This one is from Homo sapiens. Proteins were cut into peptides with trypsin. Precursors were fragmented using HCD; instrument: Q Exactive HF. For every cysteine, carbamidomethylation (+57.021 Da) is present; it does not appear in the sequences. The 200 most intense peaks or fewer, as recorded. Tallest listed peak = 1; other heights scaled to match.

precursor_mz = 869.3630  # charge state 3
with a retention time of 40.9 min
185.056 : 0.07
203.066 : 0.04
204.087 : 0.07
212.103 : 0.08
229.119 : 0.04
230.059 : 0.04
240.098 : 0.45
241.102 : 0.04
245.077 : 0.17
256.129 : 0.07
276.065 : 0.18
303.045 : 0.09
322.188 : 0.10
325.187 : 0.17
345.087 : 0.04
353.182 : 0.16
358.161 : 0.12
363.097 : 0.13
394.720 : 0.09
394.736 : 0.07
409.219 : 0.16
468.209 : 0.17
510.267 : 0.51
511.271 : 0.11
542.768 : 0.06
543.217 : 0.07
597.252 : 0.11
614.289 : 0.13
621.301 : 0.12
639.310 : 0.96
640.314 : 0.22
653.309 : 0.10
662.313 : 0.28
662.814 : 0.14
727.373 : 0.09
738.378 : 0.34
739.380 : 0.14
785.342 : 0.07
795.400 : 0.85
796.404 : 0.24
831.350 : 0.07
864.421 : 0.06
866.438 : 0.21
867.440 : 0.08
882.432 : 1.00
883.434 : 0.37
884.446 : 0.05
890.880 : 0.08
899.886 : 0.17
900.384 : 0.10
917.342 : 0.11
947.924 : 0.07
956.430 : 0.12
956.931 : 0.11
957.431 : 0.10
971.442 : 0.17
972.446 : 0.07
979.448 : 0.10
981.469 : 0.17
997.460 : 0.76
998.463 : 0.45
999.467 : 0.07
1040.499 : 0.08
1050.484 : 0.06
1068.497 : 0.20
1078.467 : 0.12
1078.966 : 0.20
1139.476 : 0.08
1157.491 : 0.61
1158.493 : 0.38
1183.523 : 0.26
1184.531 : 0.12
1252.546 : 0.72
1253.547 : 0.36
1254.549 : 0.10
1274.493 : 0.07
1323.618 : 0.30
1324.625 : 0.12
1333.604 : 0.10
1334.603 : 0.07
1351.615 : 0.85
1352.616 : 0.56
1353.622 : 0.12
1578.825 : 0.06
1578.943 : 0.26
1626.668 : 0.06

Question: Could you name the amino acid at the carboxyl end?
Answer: Arginine, R.

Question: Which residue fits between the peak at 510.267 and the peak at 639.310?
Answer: The peaks are 129.043 apart, matching glutamate (E) with residue mass 129.043.

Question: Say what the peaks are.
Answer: [(322.188, "y2 +FR"), (409.219, "y3 +S"), (510.267, "y4 +T"), (639.310, "y5 +E"), (738.378, "y6 +V"), (795.400, "y7 +G"), (882.432, "y8 +S"), (997.460, "y9 +D"), (1157.491, "y10 +C"), (240.098, "b2 +(pyro)-QQ"), (353.182, "b3 +I"), (468.209, "b4 +D"), (597.252, "b5 +E"), (866.438, "b7 +LR"), (981.469, "b8 +D"), (1068.497, "b9 +S"), (1183.523, "b10 +D"), (621.301, "y5-H2O"), (864.421, "y8-H2O"), (979.448, "y9-H2O"), (1139.476, "y10-H2O"), (899.886, "y16-H3PO4^2"), (956.430, "y17-H3PO4^2"), (1078.467, "y19-H3PO4^2"), (1050.484, "b9-H2O"), (1252.546, "b11-H3PO4"), (1351.615, "b12-H3PO4"), (1626.668, "b14-H3PO4"), (212.103, "a2"), (325.187, "a3"), (1040.499, "a9"), (185.056, "internal DS-H2O"), (203.066, "internal DS"), (229.119, "internal ID"), (245.077, "internal DE"), (276.065, "internal CD"), (345.087, "internal CDS-H2O"), (358.161, "internal IDE"), (363.097, "internal CDS"), (241.102, "b2 iso1"), (511.271, "y4 iso1"), (640.314, "y5 iso1"), (739.380, "y6 iso1"), (796.404, "y7 iso1"), (867.440, "b7 iso1"), (883.434, "y8 iso1"), (900.384, "y16-H3PO4^2 iso1"), (956.931, "y17-H3PO4^2 iso1"), (957.431, "y17-H3PO4^2 iso2"), (998.463, "y9 iso1"), (999.467, "y9 iso2"), (1078.966, "y19-H3PO4^2 iso1"), (1158.493, "y10 iso1"), (1184.531, "b10 iso1"), (1253.547, "b11-H3PO4 iso1"), (1254.549, "b11-H3PO4 iso2"), (1352.616, "b12-H3PO4 iso1"), (1353.622, "b12-H3PO4 iso2")]

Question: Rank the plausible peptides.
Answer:
* (pyro)-QQIDELRDSDS(ph)VCDSGVETSFR [98%]

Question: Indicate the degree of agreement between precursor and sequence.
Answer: Since the calculated m/z is 869.3619, the error works out to +1.2 ppm.

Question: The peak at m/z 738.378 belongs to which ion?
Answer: Ion y6 is the peak at m/z 738.378: the last 6 residues (VETSFR), charge 1+.